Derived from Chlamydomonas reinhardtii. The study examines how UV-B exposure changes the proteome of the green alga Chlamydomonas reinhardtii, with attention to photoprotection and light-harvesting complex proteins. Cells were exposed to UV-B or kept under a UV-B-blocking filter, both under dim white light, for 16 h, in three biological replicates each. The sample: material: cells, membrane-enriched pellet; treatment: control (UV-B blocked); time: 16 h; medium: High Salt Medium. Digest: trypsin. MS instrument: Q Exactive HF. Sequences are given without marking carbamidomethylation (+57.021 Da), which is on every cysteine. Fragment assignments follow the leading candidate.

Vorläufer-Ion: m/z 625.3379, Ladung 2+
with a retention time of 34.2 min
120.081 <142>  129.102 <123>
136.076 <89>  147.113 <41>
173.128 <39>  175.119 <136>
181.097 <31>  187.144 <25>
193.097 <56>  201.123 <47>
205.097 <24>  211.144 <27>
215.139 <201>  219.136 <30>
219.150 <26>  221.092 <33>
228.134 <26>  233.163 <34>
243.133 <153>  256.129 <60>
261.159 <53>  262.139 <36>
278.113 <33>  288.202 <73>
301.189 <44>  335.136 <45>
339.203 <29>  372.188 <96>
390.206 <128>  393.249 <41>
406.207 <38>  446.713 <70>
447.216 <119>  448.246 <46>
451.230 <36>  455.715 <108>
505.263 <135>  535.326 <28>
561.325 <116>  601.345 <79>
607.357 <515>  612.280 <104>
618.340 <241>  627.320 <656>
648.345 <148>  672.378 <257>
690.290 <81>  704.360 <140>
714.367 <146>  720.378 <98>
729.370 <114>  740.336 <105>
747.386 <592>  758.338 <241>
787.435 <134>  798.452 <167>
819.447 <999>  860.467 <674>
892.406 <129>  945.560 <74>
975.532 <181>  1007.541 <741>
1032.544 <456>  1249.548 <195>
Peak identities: 1007.541: y8; 860.467: y7; 747.386: y6; 618.340: y5; 215.139: a2; 243.133: b2; 120.081: imm. F; 505.263: y4; 390.206: b3; 129.102: y1-H2O; 729.370: y6-H2O; 372.188: b3-H2O; 147.113: y1; 262.139: y2
Best candidate: ELFLEIDKDK 99%
Molecular formula: C57H92N12O19 | Calculated monoisotopic mass: 1248.6602 Da | Bonds covered: 7 of 9 | Protein: Uncharacterized protein (CHLRE_17g705000v5, A8IPQ9) | Location: 479-488 | Taxon: Chlamydomonas reinhardtii